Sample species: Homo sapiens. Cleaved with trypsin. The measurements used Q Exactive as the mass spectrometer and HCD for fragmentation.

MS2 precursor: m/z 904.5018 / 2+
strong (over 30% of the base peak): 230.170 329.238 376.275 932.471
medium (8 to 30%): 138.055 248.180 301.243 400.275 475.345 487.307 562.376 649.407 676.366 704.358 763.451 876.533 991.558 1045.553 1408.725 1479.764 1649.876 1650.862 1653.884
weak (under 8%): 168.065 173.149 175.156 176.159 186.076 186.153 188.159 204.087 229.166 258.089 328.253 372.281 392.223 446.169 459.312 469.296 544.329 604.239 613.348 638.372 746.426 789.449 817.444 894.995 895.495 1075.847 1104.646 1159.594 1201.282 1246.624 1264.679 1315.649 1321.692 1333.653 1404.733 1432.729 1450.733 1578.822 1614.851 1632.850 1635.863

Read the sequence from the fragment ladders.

The neutral mass of the precursor (m/z 904.5018, 2+) is 1806.989 Da.

Reading from the C-terminal end, the y series starts at water plus a proton (19.018):
y1 376.275: +357.257 = K(+229.16)
y2 475.345: +99.070 = V
y3 562.376: +87.031 = S
y4 649.407: +87.031 = S
y5 763.451: +114.044 = N
y6 876.533: +113.082 = L/I
y7 991.558: +115.025 = D
y8 1104.646: +113.088 = L/I
y9 1264.679: +160.033 = C(+57.02)
y10 1321.692: +57.013 = G
y11 1408.725: +87.033 = S
y12 1479.764: +71.039 = A
From the final y ion to the whole peptide (MH+): 328.23 = V with the terminal +229.16

From the N-terminus, the b series, with one proton (1.007) as its origin:
b1 329.238: +328.231 = V with the terminal +229.16
b2 400.275: +71.037 = A
b3 487.307: +87.032 = S
b4 544.329: +57.022 = G
b5 704.358: +160.029 = C(+57.02)
b6 817.444: +113.086 = L/I
b7 932.471: +115.027 = D
b8 1045.553: +113.082 = L/I
b9 1159.594: +114.041 = N
b10 1246.624: +87.030 = S
b11 1333.653: +87.029 = S
b12 1432.729: +99.076 = V
Taking water and the last b ion from MH+ leaves 357.26 = K(+229.16)

Result: (+229.16)-VASGC(+57.02)LDINSSVK(+229.16), 1806.992 Da (calculated). Caveat: nothing in these steps tells L from I.

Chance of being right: 0.99
Fragment matches: [(230.17, "tag ion"), (932.47, "b_7"), (376.28, "y_1"), (329.24, "b_1"), (400.28, "b_2"), (301.24, "a_1"), (876.53, "y_6"), (763.45, "y_5"), (475.35, "y_2"), (649.41, "y_4"), (487.31, "b_3"), (704.36, "b_5"), (676.37, "a_5"), (562.38, "y_3"), (1045.55, "b_8"), (1479.76, "y_12"), (1408.73, "y_11"), (991.56, "y_7"), (544.33, "b_4"), (1159.59, "b_9"), (1315.65, "b_11-H2O"), (817.44, "b_6"), (895.50, "precursor-H2O 2+"), (1321.69, "y_10"), (1246.62, "b_10"), (1104.65, "y_8"), (789.45, "a_6"), (459.31, "a_3"), (1432.73, "b_12"), (1264.68, "y_9"), (1333.65, "b_11"), (372.28, "a_2"), (446.17, "int. GC(+57.02)LD"), (1404.73, "a_12"), (469.30, "b_3-H2O"), (746.43, "y_5-NH3")]